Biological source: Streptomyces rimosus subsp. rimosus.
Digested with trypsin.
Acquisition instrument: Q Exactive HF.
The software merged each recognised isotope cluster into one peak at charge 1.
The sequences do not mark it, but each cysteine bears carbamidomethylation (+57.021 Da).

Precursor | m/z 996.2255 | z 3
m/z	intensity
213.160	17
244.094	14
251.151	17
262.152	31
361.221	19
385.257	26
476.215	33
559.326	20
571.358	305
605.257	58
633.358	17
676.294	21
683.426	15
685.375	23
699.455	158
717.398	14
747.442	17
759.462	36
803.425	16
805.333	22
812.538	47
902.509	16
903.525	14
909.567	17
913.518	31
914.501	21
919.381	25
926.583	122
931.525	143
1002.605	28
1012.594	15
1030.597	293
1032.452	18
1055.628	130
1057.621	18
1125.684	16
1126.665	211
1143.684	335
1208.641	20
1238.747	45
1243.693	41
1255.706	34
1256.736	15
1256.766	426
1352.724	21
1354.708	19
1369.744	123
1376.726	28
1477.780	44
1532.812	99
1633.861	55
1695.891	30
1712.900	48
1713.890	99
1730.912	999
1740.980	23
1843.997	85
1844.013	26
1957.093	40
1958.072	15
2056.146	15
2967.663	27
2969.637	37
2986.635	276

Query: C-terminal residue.
The residue is arginine (R).

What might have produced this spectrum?
KYGPLGTTLVIIPTYNEAENIKPIVSR, probability 0.99

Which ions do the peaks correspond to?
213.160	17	int(LV)
244.094	14	int(NE)
251.151	17	?
262.152	31	y2
361.221	19	y3
385.257	26	?
476.215	33	int(PTYN)
559.326	20	b5
571.358	305	y5
605.257	58	int(PTYNE)
633.358	17	?
676.294	21	int(PTYNEA)
683.426	15	?
685.375	23	y12(2+)
699.455	158	y6
717.398	14	b7
747.442	17	?
759.462	36	?
803.425	16	?
805.333	22	?
812.538	47	y7
902.509	16	?
903.525	14	?
909.567	17	?
913.518	31	b9-18
914.501	21	b9-17
919.381	25	?
926.583	122	y8
931.525	143	b9
1002.605	28	a10
1012.594	15	b10-18
1030.597	293	b10
1032.452	18	?
1055.628	130	y9
1057.621	18	?
1125.684	16	?
1126.665	211	y10
1143.684	335	b11
1208.641	20	?
1238.747	45	b12-18
1243.693	41	?
1255.706	34	y11
1256.736	15	?
1256.766	426	b12
1352.724	21	y12-17
1354.708	19	?
1369.744	123	y12
1376.726	28	?
1477.780	44	?
1532.812	99	y13
1633.861	55	y14
1695.891	30	?
1712.900	48	y15-18
1713.890	99	y15-17
1730.912	999	y15
1740.980	23	?
1843.997	85	y16
1844.013	26	?
1957.093	40	y17
1958.072	15	?
2056.146	15	y18
2967.663	27	?
2969.637	37	?
2986.635	276	?

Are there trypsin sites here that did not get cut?
1 skipped, after K1.

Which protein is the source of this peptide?
Undecaprenyl-phosphate mannosyltransferase (SRIMR7_01155, A0ABY3YS72), residues 8 to 34.